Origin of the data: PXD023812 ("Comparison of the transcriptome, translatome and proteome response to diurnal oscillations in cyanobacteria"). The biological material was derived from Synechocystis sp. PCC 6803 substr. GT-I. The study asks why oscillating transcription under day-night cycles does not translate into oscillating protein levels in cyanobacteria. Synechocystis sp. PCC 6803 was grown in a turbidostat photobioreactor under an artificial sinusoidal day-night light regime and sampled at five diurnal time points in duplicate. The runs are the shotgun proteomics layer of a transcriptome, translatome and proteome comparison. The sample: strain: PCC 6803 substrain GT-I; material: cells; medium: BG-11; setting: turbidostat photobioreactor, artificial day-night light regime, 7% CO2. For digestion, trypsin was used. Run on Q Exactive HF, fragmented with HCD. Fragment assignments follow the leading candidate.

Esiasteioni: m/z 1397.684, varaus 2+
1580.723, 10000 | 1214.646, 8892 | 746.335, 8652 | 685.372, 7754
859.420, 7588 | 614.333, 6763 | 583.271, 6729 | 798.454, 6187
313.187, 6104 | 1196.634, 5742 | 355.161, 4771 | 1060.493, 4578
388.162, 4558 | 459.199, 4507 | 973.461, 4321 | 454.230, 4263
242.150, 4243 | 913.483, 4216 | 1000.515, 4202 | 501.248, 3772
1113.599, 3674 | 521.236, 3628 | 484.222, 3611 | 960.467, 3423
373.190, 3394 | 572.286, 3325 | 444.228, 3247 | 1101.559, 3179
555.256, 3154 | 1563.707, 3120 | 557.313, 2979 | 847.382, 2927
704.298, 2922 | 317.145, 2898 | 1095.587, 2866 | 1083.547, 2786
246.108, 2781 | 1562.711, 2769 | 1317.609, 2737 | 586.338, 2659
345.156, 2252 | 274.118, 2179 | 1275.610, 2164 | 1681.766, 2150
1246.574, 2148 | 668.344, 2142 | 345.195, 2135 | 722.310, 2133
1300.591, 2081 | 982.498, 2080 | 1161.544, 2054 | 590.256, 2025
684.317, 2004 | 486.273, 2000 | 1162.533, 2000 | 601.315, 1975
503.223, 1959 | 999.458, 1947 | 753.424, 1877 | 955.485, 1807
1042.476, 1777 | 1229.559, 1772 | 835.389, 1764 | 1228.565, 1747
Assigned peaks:
- y(5), 521.236
- y(7), 722.310
- y(8), 835.389
- y(14), 1580.723
- y(15), 1681.766
- b(2), 242.150
- b(3), 313.187
- b(4), 444.228
- b(5), 501.248
- b(6), 614.333
- b(7), 685.372
- b(8), 798.454
- b(9), 913.483
- b(10), 1000.515
- b(11), 1113.599
- b(12), 1214.646
- y(3)-H2O, 246.108
- y(4)-H2O, 317.145
- y(5)-H2O, 503.223
- y(6)-H2O, 590.256
- y(7)-H2O, 704.298
- y(14)-H2O, 1562.711
- y(14)-NH3, 1563.707
- b(5)-NH3, 484.222
- b(7)-NH3, 668.344
- b(10)-H2O, 982.498
- b(11)-H2O, 1095.587
- b(12)-H2O, 1196.634
- a(6), 586.338
- internal SW, 274.118
- internal SWA, 345.156
- internal PEQ, 355.161
- internal AMGI, 373.190
- internal NSW, 388.162
- internal PEQV, 454.230
- internal NSWA, 459.199
- internal PEQVE, 583.271
- internal PEQVEY, 746.335
Sequence: LQAMGIAIDSLTPEQVEYINSWASGT
Conf.: 0.99
Other candidates: nothing close
Theoretical neutral mass: 2793.3531 Da; Matched intensity: 69%; Bond coverage: 14 of 25; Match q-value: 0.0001; Protein: Adenosylhomocysteinase (ahcY, P74008); Taxon: Synechocystis sp.; Order not fixed by the main ion series: L1-Q2, P13-Y18, N20-S21, W22-T26